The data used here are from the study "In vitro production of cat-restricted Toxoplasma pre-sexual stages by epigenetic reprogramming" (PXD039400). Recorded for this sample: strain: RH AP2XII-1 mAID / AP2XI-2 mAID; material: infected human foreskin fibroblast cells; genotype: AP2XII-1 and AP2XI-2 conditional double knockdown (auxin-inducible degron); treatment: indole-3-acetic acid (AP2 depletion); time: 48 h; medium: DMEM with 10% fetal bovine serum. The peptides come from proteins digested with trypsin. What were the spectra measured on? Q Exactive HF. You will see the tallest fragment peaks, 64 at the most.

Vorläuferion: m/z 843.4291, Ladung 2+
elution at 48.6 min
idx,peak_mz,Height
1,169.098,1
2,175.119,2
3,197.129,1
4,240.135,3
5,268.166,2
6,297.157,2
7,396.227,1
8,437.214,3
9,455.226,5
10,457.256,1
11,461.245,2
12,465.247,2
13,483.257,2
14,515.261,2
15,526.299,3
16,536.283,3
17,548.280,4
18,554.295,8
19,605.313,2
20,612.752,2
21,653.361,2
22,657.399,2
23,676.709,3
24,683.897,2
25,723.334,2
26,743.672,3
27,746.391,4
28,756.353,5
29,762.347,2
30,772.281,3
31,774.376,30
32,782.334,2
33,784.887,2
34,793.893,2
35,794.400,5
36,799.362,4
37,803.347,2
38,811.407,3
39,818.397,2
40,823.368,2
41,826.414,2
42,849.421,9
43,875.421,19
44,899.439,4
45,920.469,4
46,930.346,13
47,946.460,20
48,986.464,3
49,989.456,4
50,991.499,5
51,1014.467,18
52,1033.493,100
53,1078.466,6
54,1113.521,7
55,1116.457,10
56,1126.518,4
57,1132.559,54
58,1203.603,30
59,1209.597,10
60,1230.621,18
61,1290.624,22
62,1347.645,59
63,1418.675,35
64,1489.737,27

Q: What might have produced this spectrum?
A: VPAAGSAVSATPESGASAR
Estimated confidence: confident, 99%

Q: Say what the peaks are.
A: 169.098 (PA internal), 175.119 (y1), 197.129 (b2), 240.135 (PAA internal), 268.166 (b3), 297.157 (PAAG internal), 396.227 (b5), 455.226 (PAAGSA internal), 461.245 (y5), 465.247 (b6-H2O), 483.257 (b6), 526.299 (a7), 536.283 (b7-H2O), 548.280 (y6), 554.295 (b7), 653.361 (b8), 774.376 (y8), 784.887 (y18-H2O++), 793.893 (y18++), 875.421 (y9), 946.460 (y10), 1033.493 (y11), 1132.559 (y12), 1203.603 (y13), 1290.624 (y14), 1347.645 (y15), 1418.675 (y16), 1489.737 (y17)

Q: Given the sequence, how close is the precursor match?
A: We calculate m/z 843.4263, so the error is +3.3 ppm.

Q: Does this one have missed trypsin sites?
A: Zero.

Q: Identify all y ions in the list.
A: y1, y5, y6, y8, y9, y10, y11, y12, y13, y14, y15, y16, y17 and y18.